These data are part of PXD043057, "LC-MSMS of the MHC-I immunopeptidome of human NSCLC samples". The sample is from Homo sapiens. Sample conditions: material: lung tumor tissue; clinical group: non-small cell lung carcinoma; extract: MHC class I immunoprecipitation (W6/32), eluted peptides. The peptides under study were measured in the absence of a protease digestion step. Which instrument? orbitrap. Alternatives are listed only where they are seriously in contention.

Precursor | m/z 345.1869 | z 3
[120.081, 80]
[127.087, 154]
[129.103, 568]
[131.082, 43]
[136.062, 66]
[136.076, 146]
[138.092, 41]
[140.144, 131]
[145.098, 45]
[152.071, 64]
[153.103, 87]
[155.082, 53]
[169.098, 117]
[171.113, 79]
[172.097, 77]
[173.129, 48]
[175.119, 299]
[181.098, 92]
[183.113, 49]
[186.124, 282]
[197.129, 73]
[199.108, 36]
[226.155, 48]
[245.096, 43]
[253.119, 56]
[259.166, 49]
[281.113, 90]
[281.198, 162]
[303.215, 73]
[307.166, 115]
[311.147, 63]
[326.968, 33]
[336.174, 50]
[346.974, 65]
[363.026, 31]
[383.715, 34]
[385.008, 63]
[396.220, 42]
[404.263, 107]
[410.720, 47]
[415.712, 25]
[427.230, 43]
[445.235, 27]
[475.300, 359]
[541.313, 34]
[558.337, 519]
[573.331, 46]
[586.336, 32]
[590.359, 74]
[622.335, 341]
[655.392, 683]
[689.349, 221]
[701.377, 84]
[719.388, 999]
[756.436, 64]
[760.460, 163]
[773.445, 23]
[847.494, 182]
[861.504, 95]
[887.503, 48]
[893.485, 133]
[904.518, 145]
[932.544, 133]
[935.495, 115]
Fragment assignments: [(175.119, "y1"), (303.215, "y2"), (404.263, "y3"), (475.300, "y4"), (622.335, "y5"), (719.388, "y6"), (410.720, "y7++"), (558.337, "y5-CH4SO"), (655.392, "y6-CH4SO"), (701.377, "y6-H2O"), (756.436, "y7-CH4SO"), (186.124, "a2")]
Likeliest peptide: NVTPM(+15.99)ATKR (prob. 0.99)
Elemental formula: C42H76N14O14S
Calculated mass: 1032.5386 Da
Matched intensity: 46%
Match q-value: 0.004
Protein match: Kelch-like protein 12 (KLHL12, Q53G59)
Stretches of unproven order: N1-V2